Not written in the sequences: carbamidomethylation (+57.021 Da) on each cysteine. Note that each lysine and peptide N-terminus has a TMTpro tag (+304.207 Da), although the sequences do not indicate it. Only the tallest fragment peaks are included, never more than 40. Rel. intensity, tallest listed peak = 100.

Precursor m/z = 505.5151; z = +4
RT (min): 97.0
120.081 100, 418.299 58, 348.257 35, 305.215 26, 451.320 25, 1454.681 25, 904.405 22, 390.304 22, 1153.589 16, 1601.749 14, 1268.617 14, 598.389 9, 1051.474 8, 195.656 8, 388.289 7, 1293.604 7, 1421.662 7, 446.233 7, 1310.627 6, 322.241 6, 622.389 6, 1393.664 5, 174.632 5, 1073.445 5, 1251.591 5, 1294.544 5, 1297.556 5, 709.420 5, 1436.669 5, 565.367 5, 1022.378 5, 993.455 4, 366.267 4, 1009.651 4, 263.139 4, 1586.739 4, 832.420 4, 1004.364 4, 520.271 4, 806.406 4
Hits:
  IFGEDFIEQFK and a calcium ion in place of two protons (+37.947 Da), position not fixed by the fragments (fairly high, 90%)
Species: Rattus norvegicus
Fragment matches: {"120.08": "immonium F", "305.22": "whole tag", "390.30": "a1", "418.30": "b1", "451.32": "y1", "565.37": "b2", "598.39": "y2", "622.39": "b3", "709.42": "y3-NH3", "1153.59": "y6", "1251.59": "y7-NH3", "1268.62": "y7", "1293.60": "b8", "1393.66": "a9", "1421.66": "b9", "1436.67": "y9-H2O", "1454.68": "y9", "1601.75": "y10"}

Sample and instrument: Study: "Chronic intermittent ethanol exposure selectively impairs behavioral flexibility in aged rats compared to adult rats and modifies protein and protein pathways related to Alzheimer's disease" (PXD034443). The sample was taken from Rattus norvegicus. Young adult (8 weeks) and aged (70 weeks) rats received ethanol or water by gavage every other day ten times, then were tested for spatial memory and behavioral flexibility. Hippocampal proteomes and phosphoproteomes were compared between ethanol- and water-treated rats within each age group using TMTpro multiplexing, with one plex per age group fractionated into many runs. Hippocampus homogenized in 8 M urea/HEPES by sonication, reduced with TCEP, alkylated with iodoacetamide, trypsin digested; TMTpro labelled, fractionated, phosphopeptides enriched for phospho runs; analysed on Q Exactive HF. Recorded for this sample: material: hippocampus; time: aged (70 weeks old at start); tmt mix: ethanol gavage and water gavage rats; fraction: 8. Digestion protease: trypsin. MS used: Q Exactive HF.